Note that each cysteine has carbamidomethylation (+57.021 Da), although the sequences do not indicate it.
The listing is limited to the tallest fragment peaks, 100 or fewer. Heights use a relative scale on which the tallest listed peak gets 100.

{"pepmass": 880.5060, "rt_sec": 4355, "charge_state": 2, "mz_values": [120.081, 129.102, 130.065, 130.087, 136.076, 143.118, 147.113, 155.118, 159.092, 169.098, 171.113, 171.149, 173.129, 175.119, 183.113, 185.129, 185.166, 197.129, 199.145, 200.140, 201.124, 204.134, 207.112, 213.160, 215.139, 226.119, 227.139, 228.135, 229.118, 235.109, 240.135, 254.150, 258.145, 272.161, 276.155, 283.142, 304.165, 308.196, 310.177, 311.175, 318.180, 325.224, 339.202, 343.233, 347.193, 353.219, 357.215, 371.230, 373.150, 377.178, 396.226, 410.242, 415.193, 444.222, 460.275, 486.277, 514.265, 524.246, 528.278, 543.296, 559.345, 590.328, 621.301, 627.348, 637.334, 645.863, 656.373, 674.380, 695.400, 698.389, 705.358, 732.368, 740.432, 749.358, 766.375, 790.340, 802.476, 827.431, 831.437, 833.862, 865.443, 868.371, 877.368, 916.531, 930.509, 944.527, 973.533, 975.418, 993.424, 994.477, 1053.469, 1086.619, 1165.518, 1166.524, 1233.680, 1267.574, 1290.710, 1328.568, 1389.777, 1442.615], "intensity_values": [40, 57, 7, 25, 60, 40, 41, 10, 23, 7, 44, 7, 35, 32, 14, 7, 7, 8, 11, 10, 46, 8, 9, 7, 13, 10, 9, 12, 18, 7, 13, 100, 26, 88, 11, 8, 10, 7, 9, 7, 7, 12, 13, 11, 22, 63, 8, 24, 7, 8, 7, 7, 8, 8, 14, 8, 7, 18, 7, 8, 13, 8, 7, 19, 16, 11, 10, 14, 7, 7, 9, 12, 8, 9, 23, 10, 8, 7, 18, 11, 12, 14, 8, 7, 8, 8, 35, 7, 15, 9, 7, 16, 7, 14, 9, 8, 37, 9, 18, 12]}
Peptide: GITVVGFIGNKDVLAEK [0.99]
PTMs: none
Elemental formula: C80H134N20O24
Theoretical neutral mass: 1758.9880 Da
Precursor error: +5.4 ppm
Share of listed intensity explained: 60%
Cleavages seen: 14 of 16
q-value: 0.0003
Residues the ladder does not order: G1-I2, G9-N10
Peak labels: 147.11 = y(1) +K, 276.16 = y(2) +E, 347.19 = y(3) +A, 460.28 = y(4) +L, 559.35 = y(5) +V, 802.48 = y(7) +KD, 973.53 = y(9) +GN, 1233.68 = y(11) +FI, 1290.71 = y(12) +G, 645.86 = y(12)++, 1389.78 = y(13) +V, 695.40 = y(13)++, 171.11 = b(2) +GI, 272.16 = b(3) +T, 371.23 = b(4) +V, 674.38 = b(7) +VGF, 1086.62 = b(11), 129.10 = y(1)-H2O, 130.09 = y(1)-NH3, 258.15 = y(2)-H2O, 637.33 = y(12)-NH3++, 254.15 = b(3)-H2O, 353.22 = b(4)-H2O, 656.37 = b(7)-H2O, 143.12 = a(2), 343.23 = a(4), 171.15 = internal VV-CO, 173.13 = internal TV-CO, 183.11 = internal TV-H2O, 185.13 = internal LA, 185.17 = internal VL-CO, 197.13 = internal IT-H2O, 199.15 = internal VV, 201.12 = internal TV, 213.16 = internal VL, 215.14 = internal IT, 304.17 = internal VGF, 318.18 = internal GFI, 357.22 = internal TVVG, 415.19 = internal GNKD, 120.08 = immonium F

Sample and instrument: Sample source (organism): Treponema denticola ATCC 35405. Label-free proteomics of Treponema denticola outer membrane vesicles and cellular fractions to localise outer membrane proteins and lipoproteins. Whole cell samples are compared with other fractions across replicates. Sample conditions: strain: ATCC 35405. Digestion was done with trypsin. How were the spectra acquired? On Q Exactive, using HCD.